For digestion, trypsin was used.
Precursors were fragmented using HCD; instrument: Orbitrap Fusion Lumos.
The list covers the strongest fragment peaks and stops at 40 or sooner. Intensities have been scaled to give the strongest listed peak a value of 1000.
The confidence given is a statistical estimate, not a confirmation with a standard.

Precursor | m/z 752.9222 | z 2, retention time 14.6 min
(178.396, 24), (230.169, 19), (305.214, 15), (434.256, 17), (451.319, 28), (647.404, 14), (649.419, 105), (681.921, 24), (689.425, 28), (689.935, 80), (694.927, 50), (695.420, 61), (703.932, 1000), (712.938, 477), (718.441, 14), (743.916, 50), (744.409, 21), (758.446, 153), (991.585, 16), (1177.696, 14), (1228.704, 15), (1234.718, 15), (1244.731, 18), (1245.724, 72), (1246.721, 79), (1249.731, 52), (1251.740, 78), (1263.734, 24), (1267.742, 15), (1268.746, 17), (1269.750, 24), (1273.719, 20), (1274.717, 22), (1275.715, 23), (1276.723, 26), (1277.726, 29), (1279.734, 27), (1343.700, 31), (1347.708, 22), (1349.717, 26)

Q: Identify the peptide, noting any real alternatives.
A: [TMTpro]-EVRS[Phospho]PTK[TMTpro] (0.99)

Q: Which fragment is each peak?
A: 305.214 is tag ion, 434.256 is b1, 451.319 is y1, 649.419 is y3, 689.425 is b3, 703.932 is precursor-98^2+, 718.441 is y4-98, 743.916 is precursor-18^2+, 744.409 is precursor-17^2+, 758.446 is b4-98

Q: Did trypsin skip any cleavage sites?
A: Yes: after R3 (1 in all).